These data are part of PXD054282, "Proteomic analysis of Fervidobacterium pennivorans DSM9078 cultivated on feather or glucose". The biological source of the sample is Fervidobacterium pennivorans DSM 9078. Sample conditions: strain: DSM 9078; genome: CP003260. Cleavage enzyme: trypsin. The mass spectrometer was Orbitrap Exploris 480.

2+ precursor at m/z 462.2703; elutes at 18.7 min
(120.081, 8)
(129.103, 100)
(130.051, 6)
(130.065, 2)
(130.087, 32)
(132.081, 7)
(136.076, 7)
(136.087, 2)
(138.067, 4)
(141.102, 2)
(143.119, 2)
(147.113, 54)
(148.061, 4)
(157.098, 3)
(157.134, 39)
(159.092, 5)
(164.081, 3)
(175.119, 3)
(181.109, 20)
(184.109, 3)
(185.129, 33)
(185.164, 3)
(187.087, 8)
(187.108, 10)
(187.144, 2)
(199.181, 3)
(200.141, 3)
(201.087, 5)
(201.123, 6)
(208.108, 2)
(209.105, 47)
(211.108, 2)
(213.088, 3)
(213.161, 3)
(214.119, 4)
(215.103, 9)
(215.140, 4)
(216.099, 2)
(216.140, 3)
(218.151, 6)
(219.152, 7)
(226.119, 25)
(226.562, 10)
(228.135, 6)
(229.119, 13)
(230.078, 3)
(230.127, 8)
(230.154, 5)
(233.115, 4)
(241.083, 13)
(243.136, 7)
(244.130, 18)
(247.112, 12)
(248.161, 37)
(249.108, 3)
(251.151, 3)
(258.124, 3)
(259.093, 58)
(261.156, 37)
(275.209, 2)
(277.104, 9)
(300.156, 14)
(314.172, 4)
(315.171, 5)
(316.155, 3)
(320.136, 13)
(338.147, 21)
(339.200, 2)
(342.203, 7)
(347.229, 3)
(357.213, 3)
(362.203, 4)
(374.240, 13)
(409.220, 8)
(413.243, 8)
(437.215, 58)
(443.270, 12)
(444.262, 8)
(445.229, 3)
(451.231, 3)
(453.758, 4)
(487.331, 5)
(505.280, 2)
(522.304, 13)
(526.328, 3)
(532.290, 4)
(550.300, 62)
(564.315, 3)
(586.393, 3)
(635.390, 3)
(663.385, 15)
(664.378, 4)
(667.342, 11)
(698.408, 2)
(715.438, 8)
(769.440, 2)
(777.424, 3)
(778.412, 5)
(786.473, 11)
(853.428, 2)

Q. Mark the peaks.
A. 129.10 [y_1-H2O], 550.30 [b_5], 437.22 [b_4], 147.11 [y_1], 209.11 [b_2], 261.16 [y_2], 130.09 [y_1-NH3], 338.15 [b_3], 181.11 [a_2], 244.13 [y_2-NH3], 663.39 [b_6], 300.16 [internal AEV], 320.14 [b_3-H2O], 522.30 [a_5], 374.24 [y_3], 786.47 [y_7], 715.44 [y_6], 413.24 [internal AEVI], 409.22 [a_4], 342.20 [internal EVI], 532.29 [b_5-H2O], 453.76 [precursor-NH3^2], 635.39 [a_6], 357.21 [y_3-NH3], 586.39 [y_5], 777.42 [b_7], 769.44 [y_7-NH3], 698.41 [y_6-NH3]

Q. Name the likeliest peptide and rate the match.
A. HAEVIINK 0.99

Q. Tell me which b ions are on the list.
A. b2, b3, b4, b5, b6 and b7.

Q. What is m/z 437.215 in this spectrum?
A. The peak at m/z 437.215 is b_4: the first 4 residues (HAEV), charge 1+.

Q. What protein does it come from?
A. LAO/AO transport system ATPase (Ferpe_1614, H9UDT0), residues 276 to 283.

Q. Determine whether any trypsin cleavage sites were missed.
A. No missed cleavages.